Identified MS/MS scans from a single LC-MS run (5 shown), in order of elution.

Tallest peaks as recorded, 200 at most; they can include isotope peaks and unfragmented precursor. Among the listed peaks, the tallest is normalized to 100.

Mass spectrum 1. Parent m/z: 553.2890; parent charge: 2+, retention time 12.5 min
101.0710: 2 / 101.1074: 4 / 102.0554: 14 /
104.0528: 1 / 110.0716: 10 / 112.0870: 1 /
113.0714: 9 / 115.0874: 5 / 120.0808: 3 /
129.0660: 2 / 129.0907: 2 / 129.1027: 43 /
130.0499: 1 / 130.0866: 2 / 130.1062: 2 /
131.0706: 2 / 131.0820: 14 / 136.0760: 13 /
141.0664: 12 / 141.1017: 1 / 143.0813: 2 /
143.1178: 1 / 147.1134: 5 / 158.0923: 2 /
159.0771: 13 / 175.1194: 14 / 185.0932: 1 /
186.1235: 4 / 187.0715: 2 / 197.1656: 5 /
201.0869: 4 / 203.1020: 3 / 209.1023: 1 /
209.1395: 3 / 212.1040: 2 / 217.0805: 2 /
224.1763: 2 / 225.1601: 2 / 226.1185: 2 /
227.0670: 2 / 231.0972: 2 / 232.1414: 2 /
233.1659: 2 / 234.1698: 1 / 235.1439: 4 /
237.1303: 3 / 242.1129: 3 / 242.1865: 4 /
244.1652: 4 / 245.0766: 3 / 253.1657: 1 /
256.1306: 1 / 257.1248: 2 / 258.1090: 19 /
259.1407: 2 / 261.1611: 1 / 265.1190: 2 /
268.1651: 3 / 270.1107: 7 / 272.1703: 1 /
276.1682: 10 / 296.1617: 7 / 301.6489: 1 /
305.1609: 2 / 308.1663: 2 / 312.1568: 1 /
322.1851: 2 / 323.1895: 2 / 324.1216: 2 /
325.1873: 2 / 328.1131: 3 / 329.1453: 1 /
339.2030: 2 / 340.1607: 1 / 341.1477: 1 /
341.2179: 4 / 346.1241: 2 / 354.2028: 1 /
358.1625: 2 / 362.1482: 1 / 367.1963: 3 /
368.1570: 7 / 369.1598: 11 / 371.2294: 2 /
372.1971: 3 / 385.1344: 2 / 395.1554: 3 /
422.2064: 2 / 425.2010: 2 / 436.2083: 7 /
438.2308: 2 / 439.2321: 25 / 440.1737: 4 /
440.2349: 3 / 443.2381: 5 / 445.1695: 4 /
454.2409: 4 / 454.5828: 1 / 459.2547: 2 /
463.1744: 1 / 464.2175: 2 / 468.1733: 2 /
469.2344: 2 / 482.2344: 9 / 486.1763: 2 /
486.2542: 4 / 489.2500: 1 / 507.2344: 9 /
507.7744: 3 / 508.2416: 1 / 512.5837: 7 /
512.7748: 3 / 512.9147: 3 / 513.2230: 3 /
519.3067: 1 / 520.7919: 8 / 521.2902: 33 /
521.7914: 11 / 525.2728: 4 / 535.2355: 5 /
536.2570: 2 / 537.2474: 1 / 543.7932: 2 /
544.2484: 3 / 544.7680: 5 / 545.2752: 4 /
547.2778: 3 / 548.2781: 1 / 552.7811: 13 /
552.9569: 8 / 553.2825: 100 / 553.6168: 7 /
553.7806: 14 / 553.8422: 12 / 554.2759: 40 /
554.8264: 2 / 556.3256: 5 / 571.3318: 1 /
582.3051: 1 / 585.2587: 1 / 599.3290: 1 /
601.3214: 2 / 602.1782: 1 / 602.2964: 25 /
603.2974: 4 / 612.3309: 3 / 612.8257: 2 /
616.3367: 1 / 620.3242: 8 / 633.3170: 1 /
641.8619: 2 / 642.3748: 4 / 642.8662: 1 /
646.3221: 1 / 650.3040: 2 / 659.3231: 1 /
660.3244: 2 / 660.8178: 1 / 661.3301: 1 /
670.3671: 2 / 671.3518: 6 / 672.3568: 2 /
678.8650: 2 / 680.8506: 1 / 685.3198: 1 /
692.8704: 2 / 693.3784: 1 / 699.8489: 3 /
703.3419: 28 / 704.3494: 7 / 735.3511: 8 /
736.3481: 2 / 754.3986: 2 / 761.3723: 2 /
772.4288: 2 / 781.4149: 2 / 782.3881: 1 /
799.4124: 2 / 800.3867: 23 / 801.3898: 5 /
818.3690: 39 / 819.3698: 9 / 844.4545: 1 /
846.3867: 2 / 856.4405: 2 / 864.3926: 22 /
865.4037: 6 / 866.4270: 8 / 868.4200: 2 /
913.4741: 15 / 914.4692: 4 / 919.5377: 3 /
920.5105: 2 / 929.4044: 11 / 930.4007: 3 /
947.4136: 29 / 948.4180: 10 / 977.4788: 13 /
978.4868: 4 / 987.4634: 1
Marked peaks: y1 175.1194; y2 232.1414; y5 507.2344; y6 620.3242; y7 735.3511; y8 864.3926; y9 977.4788; y9++ 489.2500; b2 242.1865; b3 371.2294; b4 486.2542; b6 670.3671; y1-NH3 158.0923; y3-NH3 362.1482; y4-CH4SO 372.1971; y5-CH4SO 443.2381; y6-CH4SO 556.3256; y7-CH4SO 671.3518; y8-CH4SO 800.3867; y8-H2O 846.3867; y9-CH4SO 913.4741; b2-H2O 224.1763; b2-NH3 225.1601; b3-NH3 354.2028; b4-NH3 469.2344; b5-NH3 582.3051; b8-H2O 856.4405; a1 101.1074; precursor-CH4SO++ 521.2902; precursor-NH3++ 544.7680; Imm-E 102.0554; Imm-M 104.0528; Imm-R-NH3 112.0870; y5 isotope 508.2416; precursor-CH4SO++ isotope 521.7914; y7-CH4SO isotope 672.3568; y7 isotope 736.3481; y8-CH4SO isotope 801.3898; y8 isotope 865.4037; y9-CH4SO isotope 914.4692; y9 isotope 978.4868
Matches: {"KLEDLAGM[Oxidation]GR": "highly likely, 90%"}
Probably mixed in: GTEDTYYTR, charge 2, m/z 553.25; its peaks: b2 159.0771; y2 276.1682; y3 439.2321; y4 602.2964; y5 703.3419; y6 818.3690; y7 947.4136

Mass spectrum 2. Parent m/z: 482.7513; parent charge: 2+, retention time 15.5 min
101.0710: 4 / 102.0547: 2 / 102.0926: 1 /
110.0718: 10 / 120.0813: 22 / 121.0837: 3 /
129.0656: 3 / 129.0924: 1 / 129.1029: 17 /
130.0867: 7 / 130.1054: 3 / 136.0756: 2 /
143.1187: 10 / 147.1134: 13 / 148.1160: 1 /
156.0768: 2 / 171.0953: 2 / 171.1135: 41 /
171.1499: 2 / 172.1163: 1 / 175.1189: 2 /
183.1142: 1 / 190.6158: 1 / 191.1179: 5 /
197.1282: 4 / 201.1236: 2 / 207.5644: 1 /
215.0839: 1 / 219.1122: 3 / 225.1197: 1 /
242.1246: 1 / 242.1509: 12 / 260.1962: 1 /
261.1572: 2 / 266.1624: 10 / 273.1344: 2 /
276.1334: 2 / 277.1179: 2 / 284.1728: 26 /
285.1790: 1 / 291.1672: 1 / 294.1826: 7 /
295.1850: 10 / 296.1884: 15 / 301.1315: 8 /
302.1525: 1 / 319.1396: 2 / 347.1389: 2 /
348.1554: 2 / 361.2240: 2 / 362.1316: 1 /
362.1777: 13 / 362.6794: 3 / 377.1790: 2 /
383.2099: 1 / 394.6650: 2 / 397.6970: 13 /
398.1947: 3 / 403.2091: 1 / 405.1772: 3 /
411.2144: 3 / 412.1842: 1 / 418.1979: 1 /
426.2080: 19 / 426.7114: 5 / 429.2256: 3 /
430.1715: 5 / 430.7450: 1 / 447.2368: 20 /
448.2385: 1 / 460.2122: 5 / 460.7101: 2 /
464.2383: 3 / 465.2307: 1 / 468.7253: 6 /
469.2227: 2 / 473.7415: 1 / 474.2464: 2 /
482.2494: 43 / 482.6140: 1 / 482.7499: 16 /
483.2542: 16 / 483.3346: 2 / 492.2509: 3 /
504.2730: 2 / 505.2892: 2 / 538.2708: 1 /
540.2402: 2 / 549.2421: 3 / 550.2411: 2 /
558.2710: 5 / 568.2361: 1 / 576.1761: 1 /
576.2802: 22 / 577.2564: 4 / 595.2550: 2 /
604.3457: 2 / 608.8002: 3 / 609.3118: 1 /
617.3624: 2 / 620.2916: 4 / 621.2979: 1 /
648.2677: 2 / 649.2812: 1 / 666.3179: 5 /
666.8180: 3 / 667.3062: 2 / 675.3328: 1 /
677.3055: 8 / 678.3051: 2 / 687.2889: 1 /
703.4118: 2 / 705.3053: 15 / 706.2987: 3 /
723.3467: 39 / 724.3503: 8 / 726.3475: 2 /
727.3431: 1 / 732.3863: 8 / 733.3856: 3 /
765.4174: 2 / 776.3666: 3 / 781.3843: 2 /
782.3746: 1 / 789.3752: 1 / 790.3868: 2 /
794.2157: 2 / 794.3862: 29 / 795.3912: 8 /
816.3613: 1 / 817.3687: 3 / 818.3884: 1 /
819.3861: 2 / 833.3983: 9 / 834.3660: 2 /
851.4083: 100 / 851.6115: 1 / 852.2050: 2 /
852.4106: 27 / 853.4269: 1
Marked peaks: y1 147.1134; y2 284.1728; y3 447.2368; y4 576.2802; y5 723.3467; y5++ 362.1777; y6 794.3862; y6++ 397.6970; y7 851.4083; y7++ 426.2080; b2 171.1135; b3 242.1509; b7 818.3884; y1-H2O 129.1029; y1-NH3 130.0867; y2-H2O 266.1624; y3-H2O 429.2256; y4-H2O 558.2710; y7-H2O 833.3983; a2 143.1187; a7 790.3868; precursor-H2O++ 473.7415; precursor++ 482.7499; int GA-CO 101.0710; int GA 129.0656; int AF-CO 191.1179; int AF 219.1122; int YH-CO 273.1344; int GAF 276.1334; int FE 277.1179; int YH 301.1315; int AFE 348.1554; int GAFE 405.1772; int EYH 430.1715; Imm-E 102.0547; Imm-H 110.0718; Imm-F 120.0813; Imm-Y 136.0756; Imm-F isotope 121.0837; y1-H2O isotope 130.1054; y1 isotope 148.1160; b2 isotope 172.1163; y2 isotope 285.1790; y5++ isotope 362.6794; y6++ isotope 398.1947; y7++ isotope 426.7114; y3 isotope 448.2385; precursor++ isotope 483.2542; y5 isotope 724.3503; y6 isotope 795.3912; y7 isotope 852.4106
Matches: {"LGAFEYHK": "almost certain, 99%"}

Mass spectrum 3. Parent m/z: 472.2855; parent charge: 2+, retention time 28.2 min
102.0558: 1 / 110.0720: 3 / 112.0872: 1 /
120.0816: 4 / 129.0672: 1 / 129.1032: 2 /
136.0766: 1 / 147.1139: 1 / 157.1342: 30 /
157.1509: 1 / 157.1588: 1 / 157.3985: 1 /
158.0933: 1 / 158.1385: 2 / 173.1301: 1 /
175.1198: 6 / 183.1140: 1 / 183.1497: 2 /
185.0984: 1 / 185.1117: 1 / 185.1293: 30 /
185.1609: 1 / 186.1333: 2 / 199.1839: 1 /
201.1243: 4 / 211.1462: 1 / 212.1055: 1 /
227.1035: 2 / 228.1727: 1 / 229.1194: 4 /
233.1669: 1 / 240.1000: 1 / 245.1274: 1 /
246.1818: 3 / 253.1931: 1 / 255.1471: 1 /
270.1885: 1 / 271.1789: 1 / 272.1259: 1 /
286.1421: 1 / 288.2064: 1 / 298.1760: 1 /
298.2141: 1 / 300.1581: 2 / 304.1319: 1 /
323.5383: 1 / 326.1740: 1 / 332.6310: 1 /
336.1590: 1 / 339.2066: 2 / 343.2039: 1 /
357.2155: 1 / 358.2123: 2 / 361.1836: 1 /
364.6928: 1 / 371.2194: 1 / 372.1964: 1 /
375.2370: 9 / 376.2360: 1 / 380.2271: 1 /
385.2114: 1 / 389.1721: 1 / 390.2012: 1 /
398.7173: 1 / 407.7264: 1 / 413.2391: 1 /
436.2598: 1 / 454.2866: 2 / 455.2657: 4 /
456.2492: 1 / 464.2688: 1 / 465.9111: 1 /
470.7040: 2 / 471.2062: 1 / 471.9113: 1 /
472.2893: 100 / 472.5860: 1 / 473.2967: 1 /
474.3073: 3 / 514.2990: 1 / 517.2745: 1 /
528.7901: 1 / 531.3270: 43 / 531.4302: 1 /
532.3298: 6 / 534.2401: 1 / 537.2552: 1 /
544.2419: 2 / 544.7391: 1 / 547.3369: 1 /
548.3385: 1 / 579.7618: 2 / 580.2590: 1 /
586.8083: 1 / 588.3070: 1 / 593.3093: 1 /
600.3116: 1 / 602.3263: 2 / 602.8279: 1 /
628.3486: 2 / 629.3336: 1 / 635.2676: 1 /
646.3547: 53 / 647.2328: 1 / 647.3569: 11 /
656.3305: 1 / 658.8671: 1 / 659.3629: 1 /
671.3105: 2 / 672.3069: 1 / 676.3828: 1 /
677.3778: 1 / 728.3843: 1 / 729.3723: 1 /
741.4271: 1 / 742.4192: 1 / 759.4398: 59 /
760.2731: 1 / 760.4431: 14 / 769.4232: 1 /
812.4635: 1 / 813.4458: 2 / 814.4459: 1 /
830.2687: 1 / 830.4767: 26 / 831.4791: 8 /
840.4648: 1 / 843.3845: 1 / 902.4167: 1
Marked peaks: y1 175.1198; y2 288.2064; y3 375.2370; y4 474.3073; y5 531.3270; y6 646.3547; y7 759.4398; y7++ 380.2271; y8 830.4767; b2 185.1293; b3 298.2141; b4 413.2391; y1-NH3 158.0933; y2-NH3 271.1789; y3-NH3 358.2123; y5-NH3 514.2990; y6-H2O 628.3486; y6-NH3 629.3336; y7-H2O 741.4271; y7-NH3 742.4192; y7-H2O++ 371.2194; y8-H2O 812.4635; y8-NH3 813.4458; a2 157.1342; int SL-CO 173.1301; int SL-H2O 183.1140; int SL 201.1243; int LD 229.1194; int DGV 272.1259; int LDG 286.1421; int ALD 300.1581; int GVSL 357.2155; int LDGV 385.2114; Imm-R-NH3 112.0872; b2 isotope 186.1333; y5 isotope 532.3298; y6 isotope 647.3569; y7 isotope 760.4431; y8-NH3 isotope 814.4459; y8 isotope 831.4791
Matches: {"LALDGVSLR": "almost certain, 99%"}

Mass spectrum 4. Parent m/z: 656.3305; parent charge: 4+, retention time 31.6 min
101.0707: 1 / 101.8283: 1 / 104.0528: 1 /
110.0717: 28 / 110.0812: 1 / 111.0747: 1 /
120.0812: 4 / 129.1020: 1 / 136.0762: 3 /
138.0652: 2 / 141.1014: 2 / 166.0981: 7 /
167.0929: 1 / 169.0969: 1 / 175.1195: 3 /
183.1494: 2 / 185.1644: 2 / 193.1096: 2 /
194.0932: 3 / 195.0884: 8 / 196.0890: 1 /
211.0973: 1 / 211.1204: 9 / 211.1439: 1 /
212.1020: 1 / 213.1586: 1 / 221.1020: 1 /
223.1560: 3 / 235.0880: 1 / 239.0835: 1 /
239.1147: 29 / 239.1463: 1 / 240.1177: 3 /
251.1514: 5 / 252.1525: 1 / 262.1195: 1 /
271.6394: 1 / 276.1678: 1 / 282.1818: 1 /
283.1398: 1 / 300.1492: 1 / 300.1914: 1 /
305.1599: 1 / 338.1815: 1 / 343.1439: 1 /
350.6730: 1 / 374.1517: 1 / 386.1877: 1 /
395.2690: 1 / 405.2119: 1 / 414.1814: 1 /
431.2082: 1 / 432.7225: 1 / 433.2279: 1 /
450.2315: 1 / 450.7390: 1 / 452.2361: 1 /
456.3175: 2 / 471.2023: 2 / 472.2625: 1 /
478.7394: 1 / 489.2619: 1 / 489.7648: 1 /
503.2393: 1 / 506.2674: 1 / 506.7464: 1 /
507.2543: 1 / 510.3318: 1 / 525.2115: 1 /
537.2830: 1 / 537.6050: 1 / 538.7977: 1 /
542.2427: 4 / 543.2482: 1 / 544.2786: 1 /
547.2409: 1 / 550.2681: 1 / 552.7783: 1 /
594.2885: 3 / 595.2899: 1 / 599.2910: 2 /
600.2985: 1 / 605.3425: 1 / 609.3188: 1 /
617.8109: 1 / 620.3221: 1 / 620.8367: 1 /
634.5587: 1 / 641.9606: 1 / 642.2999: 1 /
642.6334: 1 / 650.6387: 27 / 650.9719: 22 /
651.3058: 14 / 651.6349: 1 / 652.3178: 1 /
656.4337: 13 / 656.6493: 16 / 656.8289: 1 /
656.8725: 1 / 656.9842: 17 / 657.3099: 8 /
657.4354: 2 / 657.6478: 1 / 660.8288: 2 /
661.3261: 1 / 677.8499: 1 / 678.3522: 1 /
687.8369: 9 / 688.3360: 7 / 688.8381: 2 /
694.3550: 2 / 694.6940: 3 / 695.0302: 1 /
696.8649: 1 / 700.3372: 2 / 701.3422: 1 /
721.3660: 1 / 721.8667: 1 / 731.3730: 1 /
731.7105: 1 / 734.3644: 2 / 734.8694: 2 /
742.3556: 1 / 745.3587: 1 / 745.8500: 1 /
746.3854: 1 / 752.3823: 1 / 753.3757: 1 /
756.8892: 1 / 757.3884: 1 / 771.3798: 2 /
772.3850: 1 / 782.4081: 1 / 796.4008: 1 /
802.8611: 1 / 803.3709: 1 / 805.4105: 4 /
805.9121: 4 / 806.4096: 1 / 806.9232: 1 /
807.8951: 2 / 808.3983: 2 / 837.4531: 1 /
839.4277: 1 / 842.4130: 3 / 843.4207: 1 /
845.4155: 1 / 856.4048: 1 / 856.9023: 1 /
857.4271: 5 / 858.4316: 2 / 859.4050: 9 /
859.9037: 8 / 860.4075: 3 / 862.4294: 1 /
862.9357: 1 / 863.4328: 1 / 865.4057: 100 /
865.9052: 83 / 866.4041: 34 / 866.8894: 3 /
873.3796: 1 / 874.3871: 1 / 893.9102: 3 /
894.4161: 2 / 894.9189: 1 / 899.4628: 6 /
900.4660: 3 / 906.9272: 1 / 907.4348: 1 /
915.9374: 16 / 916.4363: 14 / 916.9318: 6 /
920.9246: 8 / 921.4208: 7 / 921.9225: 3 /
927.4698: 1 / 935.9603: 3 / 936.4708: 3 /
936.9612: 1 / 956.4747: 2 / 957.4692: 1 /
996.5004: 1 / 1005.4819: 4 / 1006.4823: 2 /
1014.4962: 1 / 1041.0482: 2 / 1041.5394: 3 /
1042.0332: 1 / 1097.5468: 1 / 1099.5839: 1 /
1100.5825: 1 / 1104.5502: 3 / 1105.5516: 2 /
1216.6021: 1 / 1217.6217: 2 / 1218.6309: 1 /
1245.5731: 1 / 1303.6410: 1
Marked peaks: y1 175.1195; y2 276.1678; y3 405.2119; y4++ 271.6394; y5 599.2910; y5++ 300.1492; y6 700.3372; y6++ 350.6730; y7 771.3798; y7++ 386.1877; y8 842.4130; y9 1005.4819; y9++ 503.2393; y10 1104.5502; y10++ 552.7783; y11 1217.6217; y11++ 609.3188; y12++ 677.8499; y12+++ 452.2361; y13++ 721.3660; y14++ 756.8892; y15++ 805.4105; y15+++ 537.2830; y16++ 862.4294; y17++ 935.9603; y19++ 1041.0482; y19+++ 694.3550; b2 169.0969; b3 283.1398; b4 414.1814; b5 542.2427; b7 752.3823; b8 899.4628; y7-H2O 753.3757; y15-H2O++ 796.4008; y17-NH3++ 927.4698; b5-NH3 525.2115; b7-H2O 734.3644; a2 141.1014; int SHL 338.1815; int PNM 343.1439; int NMQ 374.1517; int PNMQ 471.2023; int PASHLV 605.3425; Imm-Q 101.0707; Imm-M 104.0528; Imm-H 110.0717; Imm-F 120.0812; Imm-Y 136.0762; Imm-H isotope 111.0747; b5 isotope 543.2482; y5 isotope 600.2985; y12++ isotope 678.3522; y19+++ isotope 694.6940; y19+++ 2nd isotope 695.0302; y6 isotope 701.3422; y13++ isotope 721.8667; y14++ isotope 757.3884; y7 isotope 772.3850; y15++ isotope 805.9121; y15++ 2nd isotope 806.4096; y8 isotope 843.4207; y16++ isotope 862.9357; y16++ 2nd isotope 863.4328; b8 isotope 900.4660; y9 isotope 1006.4823; y10 isotope 1105.5516; y11 isotope 1218.6309
Matches: {"APNMQPIFNPASHLVYAATGHETR": "almost certain, 99%"}

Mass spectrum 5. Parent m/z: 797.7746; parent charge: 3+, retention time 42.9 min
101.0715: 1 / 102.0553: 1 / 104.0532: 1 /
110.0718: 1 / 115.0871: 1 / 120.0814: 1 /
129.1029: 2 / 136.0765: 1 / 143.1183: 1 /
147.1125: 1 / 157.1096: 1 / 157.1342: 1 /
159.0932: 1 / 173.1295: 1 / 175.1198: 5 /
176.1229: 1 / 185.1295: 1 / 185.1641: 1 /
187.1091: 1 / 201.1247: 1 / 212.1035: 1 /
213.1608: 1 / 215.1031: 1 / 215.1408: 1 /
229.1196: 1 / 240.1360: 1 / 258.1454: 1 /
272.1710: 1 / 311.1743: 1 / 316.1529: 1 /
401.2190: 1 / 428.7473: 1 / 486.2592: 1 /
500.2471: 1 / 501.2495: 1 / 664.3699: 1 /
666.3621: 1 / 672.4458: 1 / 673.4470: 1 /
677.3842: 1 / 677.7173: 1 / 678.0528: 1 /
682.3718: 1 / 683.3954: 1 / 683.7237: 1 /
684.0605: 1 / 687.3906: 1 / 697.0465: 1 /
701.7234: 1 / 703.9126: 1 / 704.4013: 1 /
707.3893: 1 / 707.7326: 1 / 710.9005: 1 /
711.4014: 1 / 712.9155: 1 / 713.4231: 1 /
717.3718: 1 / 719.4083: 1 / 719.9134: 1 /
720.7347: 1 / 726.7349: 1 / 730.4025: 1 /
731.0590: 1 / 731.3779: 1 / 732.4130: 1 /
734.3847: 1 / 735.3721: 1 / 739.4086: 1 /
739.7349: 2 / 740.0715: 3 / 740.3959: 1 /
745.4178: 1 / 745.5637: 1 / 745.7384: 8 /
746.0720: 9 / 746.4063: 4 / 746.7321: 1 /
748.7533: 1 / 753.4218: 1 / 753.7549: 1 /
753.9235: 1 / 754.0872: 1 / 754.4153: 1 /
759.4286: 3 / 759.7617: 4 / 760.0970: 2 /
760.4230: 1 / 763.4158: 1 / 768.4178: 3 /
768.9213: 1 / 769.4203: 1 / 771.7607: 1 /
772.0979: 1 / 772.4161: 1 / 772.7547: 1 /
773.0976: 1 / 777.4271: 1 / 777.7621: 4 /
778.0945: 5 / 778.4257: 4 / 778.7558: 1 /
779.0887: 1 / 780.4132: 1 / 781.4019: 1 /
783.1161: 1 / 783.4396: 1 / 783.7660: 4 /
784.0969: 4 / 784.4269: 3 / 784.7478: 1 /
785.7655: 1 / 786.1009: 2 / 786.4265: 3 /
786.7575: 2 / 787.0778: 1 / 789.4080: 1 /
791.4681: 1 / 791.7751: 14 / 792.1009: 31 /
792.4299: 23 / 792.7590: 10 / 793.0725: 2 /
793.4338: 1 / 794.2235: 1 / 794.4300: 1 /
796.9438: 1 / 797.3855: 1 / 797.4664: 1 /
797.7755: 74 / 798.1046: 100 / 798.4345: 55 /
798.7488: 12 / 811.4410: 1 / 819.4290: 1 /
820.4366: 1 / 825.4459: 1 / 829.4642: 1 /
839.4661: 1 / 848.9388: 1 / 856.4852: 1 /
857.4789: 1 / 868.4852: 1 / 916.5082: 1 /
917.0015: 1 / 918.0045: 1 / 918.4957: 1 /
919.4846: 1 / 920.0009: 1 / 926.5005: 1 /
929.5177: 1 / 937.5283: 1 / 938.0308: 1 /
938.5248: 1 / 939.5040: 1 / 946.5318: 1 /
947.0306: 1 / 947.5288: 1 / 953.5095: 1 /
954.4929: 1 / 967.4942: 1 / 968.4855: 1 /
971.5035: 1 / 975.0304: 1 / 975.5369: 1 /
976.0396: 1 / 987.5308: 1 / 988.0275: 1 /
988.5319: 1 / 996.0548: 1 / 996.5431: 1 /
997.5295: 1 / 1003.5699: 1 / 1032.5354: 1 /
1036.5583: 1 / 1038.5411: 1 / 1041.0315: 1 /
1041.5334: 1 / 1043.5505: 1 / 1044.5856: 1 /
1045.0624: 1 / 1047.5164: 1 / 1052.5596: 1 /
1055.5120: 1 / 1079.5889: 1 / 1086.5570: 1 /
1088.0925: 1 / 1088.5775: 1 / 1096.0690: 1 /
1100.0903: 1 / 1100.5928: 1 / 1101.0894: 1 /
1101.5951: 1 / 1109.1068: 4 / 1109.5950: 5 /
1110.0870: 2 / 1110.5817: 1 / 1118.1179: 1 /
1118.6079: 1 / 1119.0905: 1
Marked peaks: y1 175.1198; y3 401.2190; y6 856.4852; y6++ 428.7473; y7 971.5035; y7++ 486.2592; y10++ 677.3842; y11++ 712.9155; y12++ 777.4271; y15++ 946.5318; y16+++ 683.3954; y18+++ 759.4286; b2 215.1031; b4 500.2471; b8 967.4942; b9 1038.5411; b12++ 710.9005; b13++ 768.4178; b16++ 996.0548; b17++ 1044.5856; b18++ 1109.1068; y1-H2O 157.1096; y6-NH3 839.4661; y7-H2O 953.5095; y7-NH3 954.4929; y8-H2O 1109.5950; y11-H2O++ 703.9126; y11-NH3++ 704.4013; y15-H2O++ 937.5283; y15-NH3++ 938.0308; b16-NH3++ 987.5308; b18-H2O++ 1100.0903; b18-NH3++ 1100.5928; a2 187.1091; a3 316.1529; precursor-H2O+++ 791.7751; precursor-NH3+++ 792.1009; precursor+++ 797.7755; int AL-CO 157.1342; int AL 185.1295; int VE-CO 201.1247; int VE 229.1196; Imm-Q 101.0715; Imm-E 102.0553; Imm-W 159.0932; y1 isotope 176.1229; b4 isotope 501.2495; y16+++ isotope 683.7237; y16+++ 2nd isotope 684.0605; b12++ isotope 711.4014; y11++ isotope 713.4231; y18+++ isotope 759.7617; y18+++ 2nd isotope 760.0970; b13++ isotope 768.9213; b13++ 2nd isotope 769.4203; precursor-NH3+++ isotope 792.4299; precursor-NH3+++ 2nd isotope 792.7590; precursor+++ isotope 798.1046; precursor+++ 2nd isotope 798.4345; y15-NH3++ isotope 938.5248; y15++ isotope 947.0306; y15++ 2nd isotope 947.5288; b16-NH3++ isotope 988.0275; b16-NH3++ 2nd isotope 988.5319; b18-NH3++ isotope 1101.0894; b18-NH3++ 2nd isotope 1101.5951
Matches: {"DVERPQLEALIRDWLRPER": "highly likely, 90%"}

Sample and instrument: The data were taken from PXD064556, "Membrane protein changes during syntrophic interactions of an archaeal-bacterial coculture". The study covers Nitratidesulfovibrio vulgaris str. Hildenborough and Methanococcus maripaludis S2. Sample details: material: whole cells; medium: CCMA medium, anaerobic, 37 °C; time: stationary phase. Protease: trypsin. Setup: Orbitrap Exploris 480, HCD.